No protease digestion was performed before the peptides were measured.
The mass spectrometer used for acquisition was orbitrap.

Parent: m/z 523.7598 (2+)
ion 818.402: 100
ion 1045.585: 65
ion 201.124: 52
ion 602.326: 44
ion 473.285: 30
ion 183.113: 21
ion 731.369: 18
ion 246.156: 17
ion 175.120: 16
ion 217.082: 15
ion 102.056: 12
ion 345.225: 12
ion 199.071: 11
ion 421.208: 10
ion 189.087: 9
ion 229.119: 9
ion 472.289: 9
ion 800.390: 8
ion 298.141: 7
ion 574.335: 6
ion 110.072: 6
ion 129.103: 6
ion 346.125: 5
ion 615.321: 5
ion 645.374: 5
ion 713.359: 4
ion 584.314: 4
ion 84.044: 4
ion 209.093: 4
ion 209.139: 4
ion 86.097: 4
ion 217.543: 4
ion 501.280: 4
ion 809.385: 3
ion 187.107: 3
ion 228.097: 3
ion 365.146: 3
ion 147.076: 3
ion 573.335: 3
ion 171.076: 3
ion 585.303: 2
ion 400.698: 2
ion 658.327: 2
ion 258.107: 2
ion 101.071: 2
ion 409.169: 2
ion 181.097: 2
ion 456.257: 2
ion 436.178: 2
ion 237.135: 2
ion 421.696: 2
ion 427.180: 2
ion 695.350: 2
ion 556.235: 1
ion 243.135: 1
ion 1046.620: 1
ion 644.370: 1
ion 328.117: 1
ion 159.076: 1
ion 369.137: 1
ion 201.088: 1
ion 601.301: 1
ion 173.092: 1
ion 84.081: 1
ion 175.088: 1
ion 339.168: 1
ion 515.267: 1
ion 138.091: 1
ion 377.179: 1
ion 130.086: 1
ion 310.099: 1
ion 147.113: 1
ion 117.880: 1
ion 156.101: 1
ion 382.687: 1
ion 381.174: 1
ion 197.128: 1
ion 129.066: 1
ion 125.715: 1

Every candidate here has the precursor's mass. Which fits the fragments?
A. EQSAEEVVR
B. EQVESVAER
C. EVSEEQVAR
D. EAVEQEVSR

Answer: C

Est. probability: 0.99
Assignments: imm(E-H2O) 84.04, imm(Q) 101.07, a1 102.06, y1 175.12, VS internal 187.11, SE-CO internal 189.09, SE-H2O internal 199.07, a2 201.12, SE internal 217.08, b2 229.12, y2 246.16, EQ internal 258.11, b3-H2O 298.14, SEE-H2O internal 328.12, y3 345.23, SEE internal 346.13, y7-H2O 2+ 400.70, b4-H2O 427.18, y4-NH3 456.26, y4 473.29, y5-H2O 584.31, y5-NH3 585.30, y5 602.33, y6-H2O 713.36, y6 731.37, y7-H2O 800.39, y7 818.40